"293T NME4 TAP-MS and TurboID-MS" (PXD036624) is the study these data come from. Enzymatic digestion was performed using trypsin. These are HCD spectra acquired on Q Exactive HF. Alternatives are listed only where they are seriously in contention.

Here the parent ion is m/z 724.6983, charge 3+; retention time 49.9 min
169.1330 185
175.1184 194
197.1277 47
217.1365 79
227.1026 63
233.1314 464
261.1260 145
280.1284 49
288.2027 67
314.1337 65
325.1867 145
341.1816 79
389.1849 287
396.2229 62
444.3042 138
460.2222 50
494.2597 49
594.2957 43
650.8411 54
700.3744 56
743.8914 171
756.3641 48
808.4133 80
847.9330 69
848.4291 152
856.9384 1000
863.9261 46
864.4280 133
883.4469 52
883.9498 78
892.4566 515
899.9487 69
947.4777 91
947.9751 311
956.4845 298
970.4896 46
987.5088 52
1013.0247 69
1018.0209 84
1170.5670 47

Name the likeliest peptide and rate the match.
M[+15.9949]LQAPESVLAEHYQDLRR (prob. 0.99)

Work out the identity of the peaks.
856.94: y14^2, 892.46: y15^2, 233.13: a2, 947.98: y16-NH3^2, 956.48: y16^2, 389.18: b3, 175.12: y1, 743.89: y12^2, 848.43: y14-NH3^2, 325.19: b3-CH4SO, 261.13: b2, 444.30: y3, 947.48: y16-H2O^2, 808.41: y13^2, 883.95: y15-NH3^2, 1013.02: y17^2, 847.93: y14-H2O^2, 314.13: internal PES, 227.10: internal PE, 396.22: b4-CH4SO, 700.37: y11^2, 650.84: y10^2, 987.51: y7, 883.45: y15-H2O^2, 460.22: b4, 494.26: y7^2, 1170.57: y9-NH3, 197.13: b2-CH4SO, 970.49: y7-NH3, 594.30: y9^2

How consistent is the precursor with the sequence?
The error is -2.9 ppm relative to the theoretical m/z of 724.7004.

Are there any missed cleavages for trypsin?
The sequence shows 1: after R17.